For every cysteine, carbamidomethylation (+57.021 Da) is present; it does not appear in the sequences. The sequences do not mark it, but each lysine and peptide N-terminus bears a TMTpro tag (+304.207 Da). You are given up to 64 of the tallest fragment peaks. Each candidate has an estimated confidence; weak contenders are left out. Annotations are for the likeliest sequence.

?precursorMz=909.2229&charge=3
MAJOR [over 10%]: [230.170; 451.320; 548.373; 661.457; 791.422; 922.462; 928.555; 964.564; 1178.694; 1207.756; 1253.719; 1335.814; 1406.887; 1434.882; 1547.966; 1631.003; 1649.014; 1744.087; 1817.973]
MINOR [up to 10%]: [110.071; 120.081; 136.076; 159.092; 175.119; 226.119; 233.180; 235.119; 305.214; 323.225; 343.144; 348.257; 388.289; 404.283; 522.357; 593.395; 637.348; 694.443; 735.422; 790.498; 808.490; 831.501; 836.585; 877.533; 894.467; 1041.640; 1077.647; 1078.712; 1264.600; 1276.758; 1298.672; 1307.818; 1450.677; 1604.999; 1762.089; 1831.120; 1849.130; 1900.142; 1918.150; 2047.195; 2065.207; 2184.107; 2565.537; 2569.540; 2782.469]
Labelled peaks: 451.320 is y(1) | 548.373 is y(2) | 661.457 is y(3) | 790.498 is y(4) | 877.533 is y(5) | 964.564 is y(6) | 1077.647 is y(7) | 1178.694 is y(8) | 404.283 is b(1) | 836.585 is b(2) | 1078.712 is b(4) | 1207.756 is b(5) | 1335.814 is b(6) | 1434.882 is b(7) | 1547.966 is b(8) | 1649.014 is b(9) | 1762.089 is b(10) | 1849.130 is b(11) | 2065.207 is b(13) | 1631.003 is b(9)-H2O | 1744.087 is b(10)-H2O | 1831.120 is b(11)-H2O | 1918.150 is b(12)-H2O | 2047.195 is b(13)-H2O | 1307.818 is a(6) | 1406.887 is a(7) | 305.214 is whole tag
Peptide candidates:
1) VKLEEQVLTISSEIPK, probability 99%
Molecular formula: C105[13C]21H216N22[15N]6O36
Calculated mass: 2724.6459 Da
Precursor error: +0.4 ppm
Share of listed intensity explained: 67%
Neutral mass: 2724.647 Da
Stretches of unproven order: L3-E4

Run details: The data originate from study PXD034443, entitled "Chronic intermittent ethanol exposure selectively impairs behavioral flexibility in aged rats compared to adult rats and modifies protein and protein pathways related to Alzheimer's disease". The sample comes from Rattus norvegicus. Experimental condition: material: hippocampus; time: young adult (8 weeks old at start); tmt mix: ethanol gavage and water gavage rats; fraction: 8. Proteolytic enzyme: trypsin. Measured on Q Exactive HF.